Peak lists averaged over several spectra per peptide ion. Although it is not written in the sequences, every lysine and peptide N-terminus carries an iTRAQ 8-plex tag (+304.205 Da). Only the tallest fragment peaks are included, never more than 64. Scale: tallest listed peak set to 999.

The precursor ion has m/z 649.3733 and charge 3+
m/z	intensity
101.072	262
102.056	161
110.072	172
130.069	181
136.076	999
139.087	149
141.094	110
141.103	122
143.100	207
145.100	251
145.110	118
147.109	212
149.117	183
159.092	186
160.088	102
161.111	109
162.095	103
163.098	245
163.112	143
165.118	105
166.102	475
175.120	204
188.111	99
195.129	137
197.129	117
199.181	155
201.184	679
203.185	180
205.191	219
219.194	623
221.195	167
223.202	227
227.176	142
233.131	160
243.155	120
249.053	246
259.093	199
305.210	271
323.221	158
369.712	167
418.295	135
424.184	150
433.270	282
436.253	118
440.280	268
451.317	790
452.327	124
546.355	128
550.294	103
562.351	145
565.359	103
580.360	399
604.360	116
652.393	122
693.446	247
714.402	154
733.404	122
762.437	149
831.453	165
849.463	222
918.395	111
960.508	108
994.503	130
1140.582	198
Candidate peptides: {"QLTDSYQLLEK": "confident, 99%"}
Mods: only the fixed ones | Formula: C73[13C]14H144N20[15N]2O27 | Calculated mass: 1945.0982 Da | Protein match: Glucose-1-phosphatase (agp, P19926) | Position in protein: 176-186
Fragment matches:
m/z 136.076: Y immonium
m/z 451.317: y1
m/z 580.360: y2
m/z 433.270: b1
m/z 305.210: tag ion
m/z 101.072: Q immonium
m/z 693.446: y3
m/z 849.463: b5
m/z 1140.582: b7
m/z 831.453: b5-H2O
m/z 102.056: E immonium
m/z 762.437: b4
m/z 562.351: y2-H2O
m/z 994.503: b6-H2O
m/z 546.355: b2
m/z 452.327: y1 M+1

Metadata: The sample was taken from Escherichia coli. Method used for fragmentation: HCD.